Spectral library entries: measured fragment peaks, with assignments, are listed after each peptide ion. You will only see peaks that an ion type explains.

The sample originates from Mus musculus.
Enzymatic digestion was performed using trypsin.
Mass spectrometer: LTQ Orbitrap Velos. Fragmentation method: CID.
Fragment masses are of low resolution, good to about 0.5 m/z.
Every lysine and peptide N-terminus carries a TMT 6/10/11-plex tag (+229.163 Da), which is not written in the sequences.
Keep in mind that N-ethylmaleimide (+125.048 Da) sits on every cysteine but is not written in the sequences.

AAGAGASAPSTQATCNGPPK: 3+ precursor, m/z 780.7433
285.73 : 109 y3^2
376.29 : 51 y1
473.31 : 109 y2
535.80 : 57 y7^2
570.36 : 453 y3
571.25 : 104 y3 13C
627.44 : 250 y4
635.79 : 239 b13^2
686.21 : 170 y10^2 or b14^2
715.49 : 100 b7
724.44 : 90 y5-NH3
741.56 : 117 y5
768.89 : 694 y12-H2O^2
786.49 : 327 b8
787.43 : 81 b8 13C
791.43 : 51 b15-H2O^2
848.56 : 91 b16-H2O^2 or y14-NH3^2
857.15 : 66 y14^2
876.93 : 120 b17-H2O^2
885.98 : 1000 b17^2
934.56 : 58 b18^2
952.46 : 134 y6-NH3 or b10-H2O
969.54 : 129 y6
1070.53 : 64 y7
1124.51 : 34 y8-NH3
1141.60 : 37 y8
1199.64 : 69 b12
1270.67 : 77 b13
1371.68 : 44 b14
Confidence: firm, 99%

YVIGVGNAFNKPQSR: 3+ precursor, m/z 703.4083
365.18 : 78 a1
393.25 : 220 b1
394.36 : 65 b1 13C
470.33 : 114 y4-NH3
487.31 : 325 y4
488.31 : 92 y4 13C
492.31 : 256 b2
493.22 : 115 b2 13C
553.60 : 160 y7^2
588.99 : 135 y8^2
605.37 : 257 b3
606.48 : 113 b3 13C
646.04 : 122 y9^2
662.41 : 215 b4
674.59 : 142 y10^2
752.73 : 441 y12^2
761.43 : 123 b5
802.55 : 65 b11-H2O^2
809.25 : 561 y13^2
811.91 : 1000 b11^2
818.58 : 86 b6
858.74 : 738 y14^2
932.57 : 175 b7
933.55 : 122 b7 13C
967.77 : 364 b14^2
1003.57 : 90 b8
1347.67 : 76 y10
1348.69 : 74 y10 13C
Confidence: firm, 99%